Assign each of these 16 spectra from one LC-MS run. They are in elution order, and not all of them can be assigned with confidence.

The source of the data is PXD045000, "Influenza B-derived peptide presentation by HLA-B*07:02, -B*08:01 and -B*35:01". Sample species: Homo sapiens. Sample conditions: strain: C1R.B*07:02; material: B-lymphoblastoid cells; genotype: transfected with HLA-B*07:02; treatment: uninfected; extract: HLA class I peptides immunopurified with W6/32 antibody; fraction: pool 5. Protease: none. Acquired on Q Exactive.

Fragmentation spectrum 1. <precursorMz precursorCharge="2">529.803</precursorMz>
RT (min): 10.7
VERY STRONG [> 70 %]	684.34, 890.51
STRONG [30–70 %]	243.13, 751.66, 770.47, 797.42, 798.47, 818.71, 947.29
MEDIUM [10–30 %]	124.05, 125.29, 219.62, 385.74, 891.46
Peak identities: nothing assigned
Best candidate: none found

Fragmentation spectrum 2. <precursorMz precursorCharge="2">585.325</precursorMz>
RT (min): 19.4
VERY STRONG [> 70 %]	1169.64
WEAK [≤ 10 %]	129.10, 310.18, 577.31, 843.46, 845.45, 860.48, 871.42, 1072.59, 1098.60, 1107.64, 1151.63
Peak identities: nothing assigned
Best candidate: no peptide assigned

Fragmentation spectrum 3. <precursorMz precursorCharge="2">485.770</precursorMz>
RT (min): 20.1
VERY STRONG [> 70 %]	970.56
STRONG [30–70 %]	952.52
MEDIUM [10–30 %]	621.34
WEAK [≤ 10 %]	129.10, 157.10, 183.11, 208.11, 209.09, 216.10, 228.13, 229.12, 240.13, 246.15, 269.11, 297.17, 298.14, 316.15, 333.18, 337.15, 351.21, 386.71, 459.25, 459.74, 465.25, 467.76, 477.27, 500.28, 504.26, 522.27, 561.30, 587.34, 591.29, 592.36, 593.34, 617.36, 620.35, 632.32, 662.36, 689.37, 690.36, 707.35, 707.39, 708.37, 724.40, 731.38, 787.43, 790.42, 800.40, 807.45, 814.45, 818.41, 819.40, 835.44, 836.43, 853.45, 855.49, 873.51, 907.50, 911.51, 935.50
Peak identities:
| m/z | ion |
|---|---|
| 246.15 | y2 +QV |
| 333.18 | y3 +S |
| 617.36 | y6 +KGV |
| 853.45 | b8 |
| 228.13 | y2-H2O |
| 229.12 | y2-NH3 |
| 316.15 | y3-NH3 |
| 208.11 | b2-H2O |
| 209.09 | b2-NH3 |
| 337.15 | b3-NH3 |
| 465.25 | b4-NH3 |
| 522.27 | b5-NH3 |
| 620.35 | b6-H2O |
| 621.34 | b6-NH3 |
| 707.39 | b7-H2O |
| 708.37 | b7-NH3 |
| 835.44 | b8-H2O |
| 836.43 | b8-NH3 |
Best candidate: QPQKGVSQV
How sure: highly likely, 95%
PTMs: none; From protein: Serine/threonine-protein kinase WNK1 (WNK1, Q9H4A3); Taxon: Homo sapiens; Residues whose order the peaks leave open: Q1-Q3, K4-V6

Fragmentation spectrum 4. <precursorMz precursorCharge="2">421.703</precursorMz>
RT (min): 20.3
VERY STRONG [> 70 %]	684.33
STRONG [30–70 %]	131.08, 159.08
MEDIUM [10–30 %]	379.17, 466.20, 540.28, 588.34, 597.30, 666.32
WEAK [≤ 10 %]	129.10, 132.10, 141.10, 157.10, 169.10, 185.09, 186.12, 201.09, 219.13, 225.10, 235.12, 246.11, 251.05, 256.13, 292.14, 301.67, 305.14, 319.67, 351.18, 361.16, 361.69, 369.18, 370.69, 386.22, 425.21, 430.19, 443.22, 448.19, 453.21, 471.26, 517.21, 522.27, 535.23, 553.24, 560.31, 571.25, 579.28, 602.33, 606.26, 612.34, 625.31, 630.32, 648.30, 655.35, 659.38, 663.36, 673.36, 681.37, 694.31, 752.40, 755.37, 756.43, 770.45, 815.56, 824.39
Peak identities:
| m/z | ion |
|---|---|
| 132.10 | y1 +L |
| 219.13 | y2 +S |
| 443.22 | y4 +HS |
| 540.28 | y5 +P |
| 597.30 | y6 +G |
| 684.33 | y7 +S |
| 755.37 | y8 +A |
| 159.08 | b2 +SA |
| 246.11 | b3 +S |
| 425.21 | y4-H2O |
| 522.27 | y5-H2O |
| 666.32 | y7-H2O |
| 369.18 | y8-H2O^2+ |
| 606.26 | b7-H2O |
| 131.08 | a2 |
| 225.10 | int HS |
| 235.12 | int PH |
| 292.14 | int GPH |
| 379.17 | int SGPH |
Best candidate: SASGPHSSL
How sure: almost certain, 98%
PTMs: none; From protein: ADP-dependent glucokinase (ADPGK, Q9BRR6); Taxon: Homo sapiens; Residues whose order the peaks leave open: H6-S7

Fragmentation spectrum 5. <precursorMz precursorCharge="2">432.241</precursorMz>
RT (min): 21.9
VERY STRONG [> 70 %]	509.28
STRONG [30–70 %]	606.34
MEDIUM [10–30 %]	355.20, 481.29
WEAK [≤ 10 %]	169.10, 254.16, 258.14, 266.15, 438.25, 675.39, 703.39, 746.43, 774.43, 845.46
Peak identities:
| m/z | ion |
|---|---|
| 258.14 | y3 +PAA |
| 355.20 | y4 +P |
| 254.16 | b2 +RP |
| 438.25 | b4 +SP |
| 509.28 | b5 +A |
| 606.34 | b6 +P |
| 703.39 | b7 +P |
| 774.43 | b8 +A |
| 481.29 | a5 |
| 675.39 | a7 |
| 746.43 | a8 |
| 169.10 | int PA |
| 266.15 | int PAP |
Best candidate: RPSPAPPAA
How sure: highly likely, 95%
PTMs: none; From protein: SWI/SNF-related matrix-associated actin-dependent regulator of chromatin subfamily A member 2 (SMARCA2, P51531); Taxon: Homo sapiens; Residues whose order the peaks leave open: R1-P2, S3-P4

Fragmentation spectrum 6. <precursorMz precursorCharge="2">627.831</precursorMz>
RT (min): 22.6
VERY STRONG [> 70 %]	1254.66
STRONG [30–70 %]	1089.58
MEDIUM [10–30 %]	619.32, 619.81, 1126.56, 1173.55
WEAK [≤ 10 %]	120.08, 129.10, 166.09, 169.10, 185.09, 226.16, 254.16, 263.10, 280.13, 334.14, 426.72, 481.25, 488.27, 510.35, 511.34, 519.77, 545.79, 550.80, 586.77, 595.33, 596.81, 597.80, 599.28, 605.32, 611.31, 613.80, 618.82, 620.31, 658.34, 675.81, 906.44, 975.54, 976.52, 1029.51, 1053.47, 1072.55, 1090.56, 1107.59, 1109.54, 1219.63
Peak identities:
| m/z | ion |
|---|---|
| 166.09 | y1 +F |
| 280.13 | y2 +N |
| 1029.51 | y9 |
| 1126.56 | y10 +P |
| 226.16 | b2 +KP |
| 510.35 | b4 +KR |
| 975.54 | b9 |
| 488.27 | b9^2+ |
| 1089.58 | b10 +N |
| 263.10 | y2-NH3 |
| 1109.54 | y10-NH3 |
| 1072.55 | b10-NH3 |
| 618.82 | precursor-H2O^2+ |
| 619.32 | precursor-NH3^2+ |
| 1254.66 | precursor |
| 120.08 | F immonium |
Best candidate: KPKRSSSFGNF
How sure: highly likely, 85%
Close rivals: none of these - less likely, 15%
PTMs: none; From protein: SAM domain-containing protein SAMSN-1 (SAMSN1, Q9NSI8); Taxon: Homo sapiens; Residues whose order the peaks leave open: K3-R4, S5-G9

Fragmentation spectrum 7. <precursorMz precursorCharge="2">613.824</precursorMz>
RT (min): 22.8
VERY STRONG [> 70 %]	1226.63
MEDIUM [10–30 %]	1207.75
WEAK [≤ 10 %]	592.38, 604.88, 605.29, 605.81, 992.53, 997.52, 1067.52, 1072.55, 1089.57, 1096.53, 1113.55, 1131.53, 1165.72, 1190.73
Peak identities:
| m/z | ion |
|---|---|
| 992.53 | y9 |
| 1089.57 | y10 +P |
| 1072.55 | y10-NH3 |
Best candidate: HPRTGGERGFL
How sure: about even, 60%
Close rivals: none of these - about even, 40%

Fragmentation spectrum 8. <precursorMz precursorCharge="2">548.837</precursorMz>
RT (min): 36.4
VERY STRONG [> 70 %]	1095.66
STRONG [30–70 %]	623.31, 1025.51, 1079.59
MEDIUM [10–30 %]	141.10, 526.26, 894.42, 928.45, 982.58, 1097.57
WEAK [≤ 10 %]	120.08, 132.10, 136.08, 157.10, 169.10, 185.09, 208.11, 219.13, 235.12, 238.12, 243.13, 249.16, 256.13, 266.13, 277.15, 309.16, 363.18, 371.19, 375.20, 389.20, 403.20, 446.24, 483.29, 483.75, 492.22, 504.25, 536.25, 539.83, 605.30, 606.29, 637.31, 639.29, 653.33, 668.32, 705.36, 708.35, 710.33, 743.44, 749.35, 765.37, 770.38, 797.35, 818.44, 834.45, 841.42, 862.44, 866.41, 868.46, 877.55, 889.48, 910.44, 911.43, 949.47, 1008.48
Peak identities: nothing assigned
Best candidate: not identified
Some peaks fit a peptide that may have been co-isolated: APSAFPHQEL [z=2] - y1 132.10, b2 169.10, b3 256.13, y3 389.20, y4 526.26, y5 623.31, b7 708.35, y6 770.38, y7 841.42, y8 928.45, y9 1025.51

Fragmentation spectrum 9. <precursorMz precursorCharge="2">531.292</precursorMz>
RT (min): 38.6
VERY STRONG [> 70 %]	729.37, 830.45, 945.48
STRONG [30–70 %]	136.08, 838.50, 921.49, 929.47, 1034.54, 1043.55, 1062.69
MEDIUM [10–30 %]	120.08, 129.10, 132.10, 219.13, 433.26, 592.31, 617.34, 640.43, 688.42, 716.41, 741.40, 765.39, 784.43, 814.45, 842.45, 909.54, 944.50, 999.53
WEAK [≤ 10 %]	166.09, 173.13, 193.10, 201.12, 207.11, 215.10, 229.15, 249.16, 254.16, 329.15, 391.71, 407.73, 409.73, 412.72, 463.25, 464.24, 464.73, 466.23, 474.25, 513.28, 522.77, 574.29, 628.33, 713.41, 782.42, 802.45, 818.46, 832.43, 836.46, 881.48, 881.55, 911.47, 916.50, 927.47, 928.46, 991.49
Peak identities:
| m/z | ion |
|---|---|
| 617.34 | b5 |
| 716.41 | b6 +V |
| 830.45 | b7 +N |
| 944.50 | b8 +N |
| 215.10 | y2-NH3 |
| 329.15 | y3-NH3 |
| 628.33 | y6-NH3 |
| 784.43 | y7-NH3 |
| 881.48 | y8-NH3 |
| 513.28 | b4-NH3 |
| 927.47 | b8-NH3 |
| 464.24 | b8-NH3^2+ |
| 688.42 | a6 |
| 916.50 | a8 |
| 522.77 | precursor-NH3^2+ |
| 136.08 | Y immonium |
Best candidate: YPRISVNNV
How sure: highly likely, 85%
Close rivals: none of these - less likely, 15%
PTMs: none; From protein: Cathepsin D (CTSD, P07339); Taxon: Homo sapiens; Residues whose order the peaks leave open: Y1-S5

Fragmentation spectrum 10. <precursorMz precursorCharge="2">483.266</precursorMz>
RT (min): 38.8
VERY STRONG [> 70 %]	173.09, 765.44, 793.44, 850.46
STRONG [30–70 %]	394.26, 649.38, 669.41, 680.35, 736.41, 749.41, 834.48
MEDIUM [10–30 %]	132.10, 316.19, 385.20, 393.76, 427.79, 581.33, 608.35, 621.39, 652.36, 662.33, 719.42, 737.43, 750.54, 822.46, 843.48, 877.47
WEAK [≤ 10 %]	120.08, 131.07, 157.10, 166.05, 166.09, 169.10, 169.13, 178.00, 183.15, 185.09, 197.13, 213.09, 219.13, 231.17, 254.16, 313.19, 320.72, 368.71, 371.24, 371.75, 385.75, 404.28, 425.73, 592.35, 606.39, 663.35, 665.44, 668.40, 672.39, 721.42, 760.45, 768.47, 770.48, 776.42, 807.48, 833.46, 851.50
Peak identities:
| m/z | ion |
|---|---|
| 173.09 | y2 +GP |
| 581.33 | y6 |
| 737.43 | y7 +R |
| 834.48 | y8 +P |
| 385.20 | b3 +MPR |
| 680.35 | b6 +PPT |
| 793.44 | b7 +L |
| 850.46 | b8 +G |
| 425.73 | b8^2+ |
| 719.42 | y7-H2O |
| 662.33 | b6-H2O |
| 776.42 | b7-NH3 |
| 652.36 | a6 |
| 765.44 | a7 |
| 822.46 | a8 |
| 254.16 | int PR |
Best candidate: MPRPPTLGP
How sure: highly likely, 95%
PTMs: none; From protein: Mastermind-like protein 2 (MAML2, Q8IZL2); Taxon: Homo sapiens; Residues whose order the peaks leave open: P4-T6

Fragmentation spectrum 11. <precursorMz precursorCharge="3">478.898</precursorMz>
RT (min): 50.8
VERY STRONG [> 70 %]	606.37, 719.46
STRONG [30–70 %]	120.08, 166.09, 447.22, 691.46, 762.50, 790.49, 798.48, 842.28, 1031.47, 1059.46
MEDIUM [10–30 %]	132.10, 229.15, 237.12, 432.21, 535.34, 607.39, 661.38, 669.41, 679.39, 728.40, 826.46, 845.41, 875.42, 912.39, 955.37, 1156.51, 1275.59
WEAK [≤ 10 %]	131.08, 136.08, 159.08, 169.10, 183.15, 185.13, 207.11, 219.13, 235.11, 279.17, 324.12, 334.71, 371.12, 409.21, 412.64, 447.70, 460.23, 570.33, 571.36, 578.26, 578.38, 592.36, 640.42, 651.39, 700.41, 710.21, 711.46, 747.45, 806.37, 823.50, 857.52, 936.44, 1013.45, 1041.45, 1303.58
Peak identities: nothing assigned
Best candidate: unknown

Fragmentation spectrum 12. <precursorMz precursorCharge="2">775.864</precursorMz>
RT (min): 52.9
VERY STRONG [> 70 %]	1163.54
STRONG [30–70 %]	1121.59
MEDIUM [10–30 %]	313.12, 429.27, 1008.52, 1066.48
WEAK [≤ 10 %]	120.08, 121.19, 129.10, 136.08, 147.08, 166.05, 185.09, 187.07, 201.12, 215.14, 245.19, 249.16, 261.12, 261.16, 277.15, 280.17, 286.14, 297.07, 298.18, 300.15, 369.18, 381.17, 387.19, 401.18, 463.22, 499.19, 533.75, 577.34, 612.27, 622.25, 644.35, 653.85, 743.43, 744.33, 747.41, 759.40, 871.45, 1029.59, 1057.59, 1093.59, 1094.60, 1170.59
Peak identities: nothing assigned
Best candidate: no reliable match

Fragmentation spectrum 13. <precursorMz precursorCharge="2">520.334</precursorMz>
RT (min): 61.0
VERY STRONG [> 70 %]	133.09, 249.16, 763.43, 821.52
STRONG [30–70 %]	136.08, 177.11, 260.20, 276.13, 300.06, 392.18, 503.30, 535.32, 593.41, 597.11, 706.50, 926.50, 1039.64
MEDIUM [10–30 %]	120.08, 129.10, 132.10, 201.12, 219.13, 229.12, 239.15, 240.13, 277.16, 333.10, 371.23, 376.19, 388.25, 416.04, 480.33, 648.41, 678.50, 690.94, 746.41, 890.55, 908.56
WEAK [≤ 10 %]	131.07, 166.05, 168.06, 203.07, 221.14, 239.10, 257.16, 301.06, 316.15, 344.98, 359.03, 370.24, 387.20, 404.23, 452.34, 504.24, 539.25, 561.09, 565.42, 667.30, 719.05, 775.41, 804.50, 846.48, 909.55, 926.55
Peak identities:
| m/z | ion |
|---|---|
| 132.10 | y1 +L |
| 219.13 | y2 +S |
| 480.33 | b4 |
| 593.41 | b5 +L |
| 706.50 | b6 +L |
| 821.52 | b7 +D |
| 908.56 | b8 +S |
| 201.12 | y2-H2O |
| 316.15 | y3-H2O |
| 804.50 | b7-NH3 |
| 890.55 | b8-H2O |
| 452.34 | a4 |
| 565.42 | a5 |
| 678.50 | a6 |
Best candidate: RPIILLDSL
How sure: highly likely, 90%
PTMs: none; From protein: Deubiquitinating protein VCPIP1 (VCPIP1, Q96JH7); Taxon: Homo sapiens; Residues whose order the peaks leave open: R1-I4

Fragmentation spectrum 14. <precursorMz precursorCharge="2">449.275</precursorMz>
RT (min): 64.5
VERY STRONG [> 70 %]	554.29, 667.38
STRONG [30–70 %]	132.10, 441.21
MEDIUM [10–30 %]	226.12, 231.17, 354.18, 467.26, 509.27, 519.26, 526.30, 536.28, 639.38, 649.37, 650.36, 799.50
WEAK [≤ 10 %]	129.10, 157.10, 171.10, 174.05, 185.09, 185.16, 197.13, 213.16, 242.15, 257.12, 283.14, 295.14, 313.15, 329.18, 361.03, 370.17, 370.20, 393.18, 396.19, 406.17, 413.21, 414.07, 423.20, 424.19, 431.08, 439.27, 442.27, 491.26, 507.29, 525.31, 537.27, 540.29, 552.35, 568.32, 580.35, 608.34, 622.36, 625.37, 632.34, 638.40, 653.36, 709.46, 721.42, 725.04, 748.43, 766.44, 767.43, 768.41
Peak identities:
| m/z | ion |
|---|---|
| 132.10 | y1 +L |
| 231.17 | y2 +V |
| 185.09 | b2 +SP |
| 313.15 | b3 +Q |
| 370.17 | b4 +G |
| 441.21 | b5 +A |
| 554.29 | b6 +I |
| 667.38 | b7 +L |
| 766.44 | b8 +V |
| 213.16 | y2-H2O |
| 295.14 | b3-H2O |
| 423.20 | b5-H2O |
| 536.28 | b6-H2O |
| 537.27 | b6-NH3 |
| 649.37 | b7-H2O |
| 748.43 | b8-H2O |
| 157.10 | a2 |
| 413.21 | a5 |
| 526.30 | a6 |
| 639.38 | a7 |
| 226.12 | int PQ |
| 242.15 | int GAI |
| 257.12 | int QGA |
| 283.14 | int PQG |
| 354.18 | int PQGA |
| 467.26 | int PQGAI |
| 580.35 | int PQGAIL |
Best candidate: SPQGAILVL
How sure: almost certain, 98%
PTMs: none; From protein: E3 SUMO-protein ligase PIAS4 (PIAS4, Q8N2W9); Taxon: Homo sapiens; Residues whose order the peaks leave open: S1-P2

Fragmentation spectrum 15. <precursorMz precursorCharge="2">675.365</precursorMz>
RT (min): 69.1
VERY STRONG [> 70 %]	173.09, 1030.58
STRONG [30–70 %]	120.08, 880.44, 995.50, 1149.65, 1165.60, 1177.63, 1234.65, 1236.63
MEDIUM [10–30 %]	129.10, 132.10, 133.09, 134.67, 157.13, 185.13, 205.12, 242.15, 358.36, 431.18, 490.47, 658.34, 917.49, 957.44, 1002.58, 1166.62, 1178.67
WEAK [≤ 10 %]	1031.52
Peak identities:
| m/z | ion |
|---|---|
| 173.09 | y2 +GP |
| 995.50 | y9 |
| 1165.60 | y11 +GL |
| 1236.63 | y12 +A |
| 185.13 | b2 +IA |
| 242.15 | b3 +G |
| 917.49 | b9 |
| 1030.58 | b10 +L |
| 1177.63 | b11 +F |
| 1234.65 | b12 +G |
| 157.13 | a2 |
| 1149.65 | a11 |
| 120.08 | F immonium |
Best candidate: IAGLDSRGFLFGP
How sure: almost certain, 99%
PTMs: none; From protein: Adenine phosphoribosyltransferase (APRT, P07741); Taxon: Homo sapiens; Residues whose order the peaks leave open: D5-F9

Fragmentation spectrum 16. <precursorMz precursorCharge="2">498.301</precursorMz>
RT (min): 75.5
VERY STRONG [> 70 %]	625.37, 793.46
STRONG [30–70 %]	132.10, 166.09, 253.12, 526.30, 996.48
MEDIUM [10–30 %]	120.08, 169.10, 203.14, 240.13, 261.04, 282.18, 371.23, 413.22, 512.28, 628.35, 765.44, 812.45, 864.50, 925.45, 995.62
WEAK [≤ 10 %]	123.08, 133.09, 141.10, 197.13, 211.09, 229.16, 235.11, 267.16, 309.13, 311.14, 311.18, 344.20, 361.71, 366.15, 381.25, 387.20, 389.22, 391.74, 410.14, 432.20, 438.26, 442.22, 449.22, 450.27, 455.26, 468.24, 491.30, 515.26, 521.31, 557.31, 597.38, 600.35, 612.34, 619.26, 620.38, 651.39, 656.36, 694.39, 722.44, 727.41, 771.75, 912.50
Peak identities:
| m/z | ion |
|---|---|
| 132.10 | y1 +L |
| 203.14 | y2 +A |
| 371.23 | y4 +PA |
| 197.13 | b2 +VP |
| 344.20 | b3 +F |
| 512.28 | b5 +PA |
| 625.37 | b6 +L |
| 793.46 | b8 +PA |
| 864.50 | b9 +A |
| 597.38 | a6 |
| 240.13 | int PAA |
| 282.18 | int PAL |
| 413.22 | int PFPA |
| 450.27 | int PALPA |
| 521.31 | int PALPAA |
| 526.30 | int PFPAL |
| 120.08 | F immonium |
Best candidate: VPFPALPAAL
How sure: almost certain, 98%
PTMs: none; From protein: Protein AF-17 (MLLT6, P55198); Taxon: Homo sapiens; Residues whose order the peaks leave open: V1-P2, P4-A5, P7-A8